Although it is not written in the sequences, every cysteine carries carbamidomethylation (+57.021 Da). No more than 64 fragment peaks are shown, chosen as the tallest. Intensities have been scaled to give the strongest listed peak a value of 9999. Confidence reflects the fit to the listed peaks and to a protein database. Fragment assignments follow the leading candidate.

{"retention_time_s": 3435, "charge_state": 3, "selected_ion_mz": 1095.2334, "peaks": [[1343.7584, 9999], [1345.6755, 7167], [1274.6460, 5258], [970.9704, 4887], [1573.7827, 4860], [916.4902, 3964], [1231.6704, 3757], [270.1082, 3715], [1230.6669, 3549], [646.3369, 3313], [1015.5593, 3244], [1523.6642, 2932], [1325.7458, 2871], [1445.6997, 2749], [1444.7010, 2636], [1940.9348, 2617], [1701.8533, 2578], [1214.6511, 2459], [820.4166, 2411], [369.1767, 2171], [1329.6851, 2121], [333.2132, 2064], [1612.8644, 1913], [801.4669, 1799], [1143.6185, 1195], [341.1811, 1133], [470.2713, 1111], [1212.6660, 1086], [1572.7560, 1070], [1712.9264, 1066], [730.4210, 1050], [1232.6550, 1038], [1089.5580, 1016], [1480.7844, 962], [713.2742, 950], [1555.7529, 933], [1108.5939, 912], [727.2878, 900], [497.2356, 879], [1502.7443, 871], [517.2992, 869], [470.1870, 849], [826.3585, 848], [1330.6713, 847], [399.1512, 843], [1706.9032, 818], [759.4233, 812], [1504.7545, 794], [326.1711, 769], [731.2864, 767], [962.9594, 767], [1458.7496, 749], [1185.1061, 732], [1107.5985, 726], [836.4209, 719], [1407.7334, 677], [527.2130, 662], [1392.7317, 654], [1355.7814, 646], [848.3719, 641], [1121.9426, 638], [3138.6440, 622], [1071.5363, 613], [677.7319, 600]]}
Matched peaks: 270.1082 int. PGD | 326.1711 b3-18 | 333.2132 y3 | 369.1767 int. PGDV | 470.2713 y4 | 497.2356 int. PGDVQ | 730.4210 y6 | 801.4669 y7 | 820.4166 b7 | 836.4209 y15^2 | 916.4902 y8 | 970.9704 y18^2 | 1015.5593 y9 | 1089.5580 prec-17^3 | 1143.6185 y10 | 1212.6660 b11-18 | 1214.6511 y11 | 1230.6669 b11 | 1231.6704 b11 isotope | 1232.6550 y23^2 | 1325.7458 b12-18 | 1329.6851 y12 | 1343.7584 b12 | 1407.7334 b26^2 | 1444.7010 y13 | 1445.6997 y13 isotope | 1555.7529 y14-17 | 1572.7560 y14 | 1612.8644 b15 | 1940.9348 y18
Best match: ELTEPLHPTLVLPGDVQDDAQVDALFHSVK (confidence 99%)
PTMs: none | Monoisotopic mass: 3282.6772 Da | Intensity explained: 59% | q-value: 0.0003 | Taxon: Synechocystis sp. | Observed mass: 3282.678 Da

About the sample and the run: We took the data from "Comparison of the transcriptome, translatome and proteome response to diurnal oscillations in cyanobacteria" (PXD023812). The specimen is from Synechocystis sp. PCC 6803 substr. GT-I. Cleavage enzyme: trypsin. Instrument: Q Exactive HF; fragmentation: HCD.